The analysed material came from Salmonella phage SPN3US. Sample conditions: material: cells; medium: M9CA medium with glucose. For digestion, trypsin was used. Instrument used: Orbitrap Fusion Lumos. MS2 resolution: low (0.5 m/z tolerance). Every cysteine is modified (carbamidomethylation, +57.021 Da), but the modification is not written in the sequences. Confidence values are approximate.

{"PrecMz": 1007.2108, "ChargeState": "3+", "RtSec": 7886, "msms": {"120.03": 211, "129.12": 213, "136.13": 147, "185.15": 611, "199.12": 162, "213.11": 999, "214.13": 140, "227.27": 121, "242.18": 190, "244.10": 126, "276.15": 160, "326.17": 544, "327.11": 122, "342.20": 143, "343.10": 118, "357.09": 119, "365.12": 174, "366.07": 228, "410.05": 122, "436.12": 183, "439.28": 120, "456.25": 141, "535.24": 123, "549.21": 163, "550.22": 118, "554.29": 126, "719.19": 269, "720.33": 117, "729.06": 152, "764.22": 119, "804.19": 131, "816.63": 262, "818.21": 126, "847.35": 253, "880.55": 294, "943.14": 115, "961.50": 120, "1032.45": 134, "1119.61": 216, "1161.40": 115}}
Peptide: VLLLDNLSDYIKPGMSVEAIQGIIASMK isolated at M+1 [outside chance, 35%] / VLLLDNLSDYIKPGMSVEAIQ[Deamidated]GIIASMK [outside chance, 35%] / VLLLDN[Deamidated]LSDYIKPGMSVEAIQGIIASMK [outside chance, 10%]
Neutral mass: 3018.611 Da (M+1 peak)
Annotated peaks, taking the likeliest candidate:
ion	m/z
imm Y	136.13
a2+	185.15
b2+	213.11
b3+	326.17
y3+	365.12
y4+	436.12
b4+	439.28
y5+	549.21
b5+	554.29
y7+	719.19
y7+ 13C	720.33
y8+	847.35
y17++ or b16++	880.55
y21++	1119.61